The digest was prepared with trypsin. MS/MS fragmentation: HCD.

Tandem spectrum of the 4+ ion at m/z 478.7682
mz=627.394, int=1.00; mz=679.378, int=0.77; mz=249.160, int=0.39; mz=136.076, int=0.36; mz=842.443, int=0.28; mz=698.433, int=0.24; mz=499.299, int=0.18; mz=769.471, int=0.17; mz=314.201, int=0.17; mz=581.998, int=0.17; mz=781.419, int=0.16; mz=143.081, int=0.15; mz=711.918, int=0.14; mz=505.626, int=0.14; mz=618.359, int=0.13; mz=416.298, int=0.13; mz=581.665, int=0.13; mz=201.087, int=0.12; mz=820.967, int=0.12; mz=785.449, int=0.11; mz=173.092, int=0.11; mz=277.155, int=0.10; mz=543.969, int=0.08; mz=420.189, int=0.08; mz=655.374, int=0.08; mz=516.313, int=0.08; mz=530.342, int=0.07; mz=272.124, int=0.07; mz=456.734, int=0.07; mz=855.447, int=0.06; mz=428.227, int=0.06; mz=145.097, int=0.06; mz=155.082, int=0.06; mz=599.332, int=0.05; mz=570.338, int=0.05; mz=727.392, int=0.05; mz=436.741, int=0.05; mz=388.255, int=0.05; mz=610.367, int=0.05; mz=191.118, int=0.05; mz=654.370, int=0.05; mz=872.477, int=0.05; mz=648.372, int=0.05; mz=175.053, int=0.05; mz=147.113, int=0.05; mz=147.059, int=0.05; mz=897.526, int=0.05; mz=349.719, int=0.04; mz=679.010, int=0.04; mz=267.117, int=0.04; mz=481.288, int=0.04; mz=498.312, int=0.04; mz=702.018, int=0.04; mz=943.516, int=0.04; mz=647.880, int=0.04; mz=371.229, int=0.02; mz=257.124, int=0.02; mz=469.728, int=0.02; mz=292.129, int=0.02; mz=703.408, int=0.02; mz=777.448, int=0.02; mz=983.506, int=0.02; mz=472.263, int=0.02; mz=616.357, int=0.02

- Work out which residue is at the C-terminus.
  Lysine [K].

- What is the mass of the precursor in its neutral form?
  Take the m/z, subtract 1.00728, multiply what remains by 4, and you get 1911.044 Da.

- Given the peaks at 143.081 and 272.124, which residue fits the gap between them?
  The residue mass of glutamate (E) is 129.043, which matches the gap of 129.043.

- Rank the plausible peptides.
  AAEAFLRQQQAAPNLRK - 99%

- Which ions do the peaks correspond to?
  y1 at 147.113 | y3 at 416.298 | y4 at 530.342 | y5 at 627.394 | y5^2 at 314.201 | y6 at 698.433 | y6^2 at 349.719 | y7 at 769.471 | y8 at 897.526 | y11^2 at 655.374 | y12^2 at 711.918 | y13^2 at 785.449 | y14^2 at 820.967 | b2 at 143.081 | b3 at 272.124 | y5-17 at 610.367 | y12-17^2 at 703.408 | PNLR internal at 481.288

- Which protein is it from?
  Ribosome biogenesis protein BMS1 homolog (BMS1, Q14692), residues 675 to 691.